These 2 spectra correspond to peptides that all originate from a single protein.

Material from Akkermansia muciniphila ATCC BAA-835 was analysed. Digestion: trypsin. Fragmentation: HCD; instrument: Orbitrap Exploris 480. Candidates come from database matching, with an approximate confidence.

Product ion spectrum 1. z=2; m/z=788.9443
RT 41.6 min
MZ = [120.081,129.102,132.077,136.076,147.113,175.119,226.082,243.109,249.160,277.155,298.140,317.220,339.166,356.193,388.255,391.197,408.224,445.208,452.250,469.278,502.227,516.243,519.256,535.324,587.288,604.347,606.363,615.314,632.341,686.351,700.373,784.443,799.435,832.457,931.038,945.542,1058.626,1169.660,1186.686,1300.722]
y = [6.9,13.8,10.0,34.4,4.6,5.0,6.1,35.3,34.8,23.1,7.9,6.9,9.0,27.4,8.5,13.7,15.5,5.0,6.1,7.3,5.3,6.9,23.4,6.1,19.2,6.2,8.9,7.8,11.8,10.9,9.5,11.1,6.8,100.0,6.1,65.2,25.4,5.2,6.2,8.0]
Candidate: YLNQILPEAFAAVK
Certainty: 99%
Fragment annotation:
- immonium F, 120.08
- y1-H2O, 129.10
- immonium Y, 136.08
- y1, 147.11
- int(NQ), 243.11
- a2, 249.16
- b2, 277.16
- int(PEA), 298.14
- y3, 317.22
- int(LNQ), 356.19
- y4, 388.26
- b3, 391.20
- int(PEAF), 445.21
- int(LNQI), 469.28
- b4-NH3, 502.23
- int(PEAFA), 516.24
- b4, 519.26
- y5, 535.32
- a5, 604.35
- y6, 606.36
- b5-NH3, 615.31
- b5, 632.34
- y8, 832.46
- y9, 945.54
- y10, 1058.63
- y11-NH3, 1169.66
- y11, 1186.69
- y12, 1300.72

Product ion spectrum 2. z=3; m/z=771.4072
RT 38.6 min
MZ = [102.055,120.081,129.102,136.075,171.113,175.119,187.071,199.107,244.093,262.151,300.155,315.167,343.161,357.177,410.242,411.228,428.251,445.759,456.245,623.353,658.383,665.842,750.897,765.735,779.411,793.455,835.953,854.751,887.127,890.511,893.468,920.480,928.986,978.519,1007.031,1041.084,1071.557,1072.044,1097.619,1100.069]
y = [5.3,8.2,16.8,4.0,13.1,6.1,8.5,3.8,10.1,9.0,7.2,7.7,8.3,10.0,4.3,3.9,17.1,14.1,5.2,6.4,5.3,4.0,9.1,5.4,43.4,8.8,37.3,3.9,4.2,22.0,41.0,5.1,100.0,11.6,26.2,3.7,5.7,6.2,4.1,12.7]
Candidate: LGEGVADLGGLFVLGTERHESR
Certainty: 99%
Fragment annotation:
- immonium E, 102.06
- immonium F, 120.08
- b2, 171.11
- y1, 175.12
- int(GE), 187.07
- int(GEG), 244.09
- y2, 262.15
- b3, 300.16
- int(GEGV), 343.16
- b4, 357.18
- a5, 428.25
- b5, 456.25
- y11²⁺, 665.84
- y13²⁺, 750.90
- precursor-NH3³⁺, 765.74
- y14²⁺, 779.41
- y15²⁺, 835.95
- y16²⁺, 893.47
- y17-NH3²⁺, 920.48
- y17²⁺, 928.99
- y18²⁺, 978.52
- y19²⁺, 1007.03
- y20²⁺, 1071.56
- y21²⁺, 1100.07

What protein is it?
Protein translocase subunit SecA (secA, B2UPV6).

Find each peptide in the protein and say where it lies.
YLNQILPEAFAAVK (128-141), LGEGVADLGGLFVLGTERHESR (688-709).

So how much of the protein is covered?
The peptides include 36 of the 1117 residues of the protein (3%).